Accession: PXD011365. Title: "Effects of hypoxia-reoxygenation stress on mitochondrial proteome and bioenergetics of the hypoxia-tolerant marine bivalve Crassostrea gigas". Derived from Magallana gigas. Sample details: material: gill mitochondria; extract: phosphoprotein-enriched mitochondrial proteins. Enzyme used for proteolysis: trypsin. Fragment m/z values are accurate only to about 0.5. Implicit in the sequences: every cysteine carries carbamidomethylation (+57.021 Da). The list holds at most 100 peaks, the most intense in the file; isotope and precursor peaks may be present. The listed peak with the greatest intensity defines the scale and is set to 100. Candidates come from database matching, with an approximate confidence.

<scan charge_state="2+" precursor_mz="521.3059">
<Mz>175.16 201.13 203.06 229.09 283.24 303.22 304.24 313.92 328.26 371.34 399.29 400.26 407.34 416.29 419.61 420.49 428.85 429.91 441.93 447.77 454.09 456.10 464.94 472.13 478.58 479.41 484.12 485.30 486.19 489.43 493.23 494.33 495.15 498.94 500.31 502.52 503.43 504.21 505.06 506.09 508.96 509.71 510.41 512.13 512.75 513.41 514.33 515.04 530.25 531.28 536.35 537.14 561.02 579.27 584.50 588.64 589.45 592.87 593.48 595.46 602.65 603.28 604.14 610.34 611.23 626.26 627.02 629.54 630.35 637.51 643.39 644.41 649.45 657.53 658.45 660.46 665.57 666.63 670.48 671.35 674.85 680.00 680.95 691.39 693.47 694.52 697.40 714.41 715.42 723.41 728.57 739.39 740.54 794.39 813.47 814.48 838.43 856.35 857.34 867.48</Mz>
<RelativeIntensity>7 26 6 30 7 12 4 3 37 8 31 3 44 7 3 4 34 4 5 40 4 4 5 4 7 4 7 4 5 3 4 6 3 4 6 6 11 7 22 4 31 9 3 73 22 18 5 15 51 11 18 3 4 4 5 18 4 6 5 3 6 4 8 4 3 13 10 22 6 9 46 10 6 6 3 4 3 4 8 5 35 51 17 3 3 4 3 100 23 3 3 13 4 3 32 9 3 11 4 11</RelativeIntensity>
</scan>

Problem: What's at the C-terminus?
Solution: Arginine, R.

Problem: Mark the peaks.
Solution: 175.16 y1, 201.13 a2, 229.09 b2, 303.22 y2, 328.26 b3, 399.29 b4, 400.26 b4 13C, 407.34 y7^2, 416.29 y3, 494.33 b5-18, 530.25 y4, 531.28 y4 13C, 626.26 b6, 643.39 y5, 644.41 y5 13C, 697.40 y6-17, 714.41 y6, 715.42 y6 13C, 739.39 b7, 740.54 b7 13C, 813.47 y7, 814.48 y7 13C, 867.48 b8

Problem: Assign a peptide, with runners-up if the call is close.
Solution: DLVAINIQR
Assignment confidence: 98%

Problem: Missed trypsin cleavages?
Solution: There are none.

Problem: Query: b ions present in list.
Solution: b2, b3, b4, b6, b7 and b8.